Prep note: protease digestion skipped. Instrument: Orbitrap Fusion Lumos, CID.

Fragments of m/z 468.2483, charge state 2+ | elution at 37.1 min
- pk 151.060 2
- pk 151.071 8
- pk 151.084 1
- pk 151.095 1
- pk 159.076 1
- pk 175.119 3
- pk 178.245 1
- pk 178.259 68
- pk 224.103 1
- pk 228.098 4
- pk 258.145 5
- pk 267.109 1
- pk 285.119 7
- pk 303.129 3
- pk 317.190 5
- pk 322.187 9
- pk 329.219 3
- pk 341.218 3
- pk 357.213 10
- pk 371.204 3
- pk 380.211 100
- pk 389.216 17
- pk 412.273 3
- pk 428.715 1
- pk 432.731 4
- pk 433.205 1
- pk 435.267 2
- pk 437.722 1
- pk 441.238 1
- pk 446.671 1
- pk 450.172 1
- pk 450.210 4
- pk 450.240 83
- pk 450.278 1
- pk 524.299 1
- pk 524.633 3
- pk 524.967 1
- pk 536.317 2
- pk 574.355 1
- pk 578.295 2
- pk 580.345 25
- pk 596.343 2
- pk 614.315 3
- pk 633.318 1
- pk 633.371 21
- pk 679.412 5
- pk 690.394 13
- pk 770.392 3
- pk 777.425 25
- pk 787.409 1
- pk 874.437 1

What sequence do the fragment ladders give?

The uncharged mass of the precursor at m/z 468.2483 (2+) is 934.482 Da.

y series, reading in from the C-terminus, initial value water plus a proton (19.018):
y1 175.119: +156.101 = R
y2 322.187: +147.068 = F
y3 435.267: +113.080 = L/I
y4 536.317: +101.050 = T
y5 633.371: +97.054 = P
y6 690.394: +57.023 = G
y7 777.425: +87.031 = S
Mass difference, last y ion to MH+: 158.06 = possibly A + S, or G + T

From the N-terminus, the b series, with one proton (1.007) as its origin:
b2 159.076: +158.069 = possibly A + S, or G + T
b4 303.129: +144.053 = possibly G + S
b 614.315: +311.186 = unidentified residues
Gap between the last b ion and the whole peptide (MH+, less water): 303.16 = possibly F + R

Reading, N- to C-terminus: {158.069}SGPTLFR (unresolved stretches are given as masses). I and L are not distinguished.

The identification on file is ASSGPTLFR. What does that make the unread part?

Gap 158.069 -> AS (158.069)
The peptide's calculated mass is 934.487 Da.

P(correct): 0.90
Assignments: [(159.076, "b2"), (175.119, "y1"), (228.098, "b3-H2O"), (285.119, "b4-H2O"), (303.129, "b4"), (317.190, "y5 2+"), (322.187, "y2"), (380.211, "y7-H2O 2+"), (389.216, "y7 2+"), (432.731, "y8 2+"), (435.267, "y3"), (536.317, "y4"), (614.315, "b7"), (633.371, "y5"), (690.394, "y6"), (777.425, "y7")]